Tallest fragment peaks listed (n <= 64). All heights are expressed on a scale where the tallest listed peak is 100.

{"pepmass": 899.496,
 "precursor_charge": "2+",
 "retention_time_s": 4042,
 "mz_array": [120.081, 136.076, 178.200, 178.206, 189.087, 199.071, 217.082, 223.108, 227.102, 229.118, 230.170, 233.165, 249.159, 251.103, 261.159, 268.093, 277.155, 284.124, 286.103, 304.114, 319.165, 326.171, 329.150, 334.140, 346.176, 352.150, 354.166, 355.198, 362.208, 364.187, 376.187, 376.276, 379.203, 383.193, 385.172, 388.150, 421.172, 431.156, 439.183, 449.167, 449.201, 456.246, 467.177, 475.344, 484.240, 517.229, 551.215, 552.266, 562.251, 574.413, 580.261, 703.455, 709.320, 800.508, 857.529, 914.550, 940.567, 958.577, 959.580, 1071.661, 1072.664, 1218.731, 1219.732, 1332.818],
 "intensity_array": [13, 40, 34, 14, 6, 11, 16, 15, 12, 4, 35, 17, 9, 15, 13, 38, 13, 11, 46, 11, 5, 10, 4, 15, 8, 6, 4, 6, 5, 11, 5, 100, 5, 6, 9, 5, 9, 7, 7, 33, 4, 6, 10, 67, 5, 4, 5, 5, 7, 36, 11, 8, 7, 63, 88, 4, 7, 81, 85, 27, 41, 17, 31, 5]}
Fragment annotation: [(376.276, "y1 +K[TMT6plex]"), (475.344, "y2 +V"), (574.413, "y3 +V"), (703.455, "y4 +E"), (800.508, "y5 +P"), (857.529, "y6 +G"), (958.577, "y7 +T"), (1071.661, "y8 +I"), (1218.731, "y9 +F"), (217.082, "b2 +DT"), (304.114, "b3 +S"), (467.177, "b4 +Y"), (580.261, "b5 +L"), (940.567, "y7-H2O"), (199.071, "b2-H2O"), (286.103, "b3-H2O"), (449.167, "b4-H2O"), (562.251, "b5-H2O"), (709.320, "b6-H2O"), (189.087, "a2"), (439.183, "a4"), (552.266, "a5"), (223.108, "internal-SY-CO"), (227.102, "internal-PE"), (229.118, "internal-EV"), (233.165, "internal-LF-CO"), (249.159, "internal-YL-CO"), (251.103, "internal-SY"), (261.159, "internal-LF"), (277.155, "internal-YL"), (284.124, "internal-GPE"), (326.171, "internal-PEV"), (334.140, "internal-TSY-H2O"), (346.176, "internal-SYL-H2O"), (352.150, "internal-TSY"), (362.208, "internal-FIT"), (364.187, "internal-SYL"), (383.193, "internal-GPEV"), (385.172, "internal-TGPE"), (120.081, "imm F"), (136.076, "imm Y"), (230.170, "whole tag"), (959.580, "y7 isotope")]
Peptide: DTSYLFITGPEVVK[TMT6plex]
Conf.: secure, 99%
Bond coverage: 12 of 13 | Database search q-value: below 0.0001 | Protein match: Propionyl-CoA carboxylase beta chain, mitochondrial (Pccb, Q99MN9) | Species: Mus musculus | Precursor neutral mass: 1796.977 Da

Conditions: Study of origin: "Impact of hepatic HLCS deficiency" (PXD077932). The analysed material came from Mus musculus. Experimental condition: run type: fraction series; material: liver; genotype: Hlcs floxed; time: 24 h fasted; tmt mix: eGFP-injected control and iCre-injected Hlcs liver knockout; fraction: 13. Digestion of the proteins employed trypsin. Run on Orbitrap Fusion Lumos, fragmented with HCD.